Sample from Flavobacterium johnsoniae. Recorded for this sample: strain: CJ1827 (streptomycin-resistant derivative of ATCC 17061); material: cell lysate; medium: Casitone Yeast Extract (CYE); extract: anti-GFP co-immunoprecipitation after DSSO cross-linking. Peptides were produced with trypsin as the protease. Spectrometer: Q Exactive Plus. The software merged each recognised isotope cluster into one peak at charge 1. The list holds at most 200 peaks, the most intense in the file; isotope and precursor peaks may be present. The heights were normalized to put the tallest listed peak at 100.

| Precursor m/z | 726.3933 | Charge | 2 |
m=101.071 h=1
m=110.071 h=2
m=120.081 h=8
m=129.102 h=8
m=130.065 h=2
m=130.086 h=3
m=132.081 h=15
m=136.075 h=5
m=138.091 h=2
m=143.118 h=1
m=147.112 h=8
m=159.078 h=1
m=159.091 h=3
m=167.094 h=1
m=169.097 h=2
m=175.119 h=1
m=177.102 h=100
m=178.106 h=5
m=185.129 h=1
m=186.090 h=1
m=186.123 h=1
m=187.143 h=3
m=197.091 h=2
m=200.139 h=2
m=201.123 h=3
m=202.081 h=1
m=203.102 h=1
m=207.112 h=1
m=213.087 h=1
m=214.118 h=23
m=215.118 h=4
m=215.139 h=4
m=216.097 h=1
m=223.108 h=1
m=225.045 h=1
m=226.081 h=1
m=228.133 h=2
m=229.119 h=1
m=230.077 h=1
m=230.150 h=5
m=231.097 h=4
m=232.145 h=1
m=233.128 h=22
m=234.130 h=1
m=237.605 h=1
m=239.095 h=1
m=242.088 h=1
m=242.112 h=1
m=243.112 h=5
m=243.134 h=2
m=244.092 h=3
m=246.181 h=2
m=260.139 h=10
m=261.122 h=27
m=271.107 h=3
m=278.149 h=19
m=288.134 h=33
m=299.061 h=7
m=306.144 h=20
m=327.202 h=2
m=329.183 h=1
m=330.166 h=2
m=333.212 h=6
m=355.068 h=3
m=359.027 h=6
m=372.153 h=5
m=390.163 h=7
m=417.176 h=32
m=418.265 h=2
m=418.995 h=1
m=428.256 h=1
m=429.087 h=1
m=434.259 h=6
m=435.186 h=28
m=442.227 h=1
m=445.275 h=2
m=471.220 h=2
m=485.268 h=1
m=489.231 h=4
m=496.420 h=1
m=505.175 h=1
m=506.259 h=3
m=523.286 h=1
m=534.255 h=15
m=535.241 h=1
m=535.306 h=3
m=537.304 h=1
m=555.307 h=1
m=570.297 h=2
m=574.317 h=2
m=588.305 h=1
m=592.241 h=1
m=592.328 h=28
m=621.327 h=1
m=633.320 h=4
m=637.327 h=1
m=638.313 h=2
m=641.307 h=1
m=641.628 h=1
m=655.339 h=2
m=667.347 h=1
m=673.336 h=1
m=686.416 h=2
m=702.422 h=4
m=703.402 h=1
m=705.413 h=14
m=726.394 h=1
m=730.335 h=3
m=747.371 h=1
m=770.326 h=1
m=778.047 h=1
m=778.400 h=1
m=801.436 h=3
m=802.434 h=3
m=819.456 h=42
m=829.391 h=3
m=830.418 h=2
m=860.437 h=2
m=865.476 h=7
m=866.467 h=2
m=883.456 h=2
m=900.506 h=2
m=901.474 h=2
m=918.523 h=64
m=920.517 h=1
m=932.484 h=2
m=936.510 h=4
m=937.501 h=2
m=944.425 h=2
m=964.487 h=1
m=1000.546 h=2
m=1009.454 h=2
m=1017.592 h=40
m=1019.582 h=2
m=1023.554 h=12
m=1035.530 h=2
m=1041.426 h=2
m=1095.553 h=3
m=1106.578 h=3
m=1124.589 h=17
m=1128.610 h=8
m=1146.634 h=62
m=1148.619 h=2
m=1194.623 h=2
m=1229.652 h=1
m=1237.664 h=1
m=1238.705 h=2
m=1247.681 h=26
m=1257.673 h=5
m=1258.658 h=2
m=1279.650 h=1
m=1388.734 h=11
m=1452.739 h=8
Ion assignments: 120.081 [Imm-F]; 129.102 [y1-H2O]; 130.086 [y1-NH3]; 147.112 [y1]; 159.078 [int GT]; 177.102 [a1]; 178.106 [a1 isotope]; 186.123 [int VN-CO]; 200.139 [int NL-CO]; 201.123 [int EV-CO]; 203.102 [int TT]; 213.087 [int TE-H2O]; 214.118 [int VN]; 228.133 [int NL]; 229.119 [int EV]; 231.097 [int TE]; 246.181 [y2]; 278.149 [a2]; 288.134 [b2-H2O]; 306.144 [b2]; 327.202 [int VNL]; 330.166 [int TEV]; 333.212 [y3]; 417.176 [b3-H2O]; 434.259 [y4]; 435.186 [b3]; 442.227 [int EVVN]; 506.259 [a4]; 534.255 [b4]; 535.306 [y5]; 574.317 [y6-H2O]; 592.328 [y6]; 633.320 [b5]; 705.413 [y7]; 730.335 [b6-NH3]; 747.371 [b6]; 801.436 [y8-H2O]; 802.434 [y8-NH3]; 819.456 [y8]; 900.506 [y9-H2O]; 918.523 [y9]; 1017.592 [y10]; 1146.634 [y11]; 1247.681 [y12]
Best candidate: (cam)-FTEVVNLGTTSVK [more likely than not, 80%]; alternatively something unlisted [less likely, 20%]
Observed mass: 1450.772 Da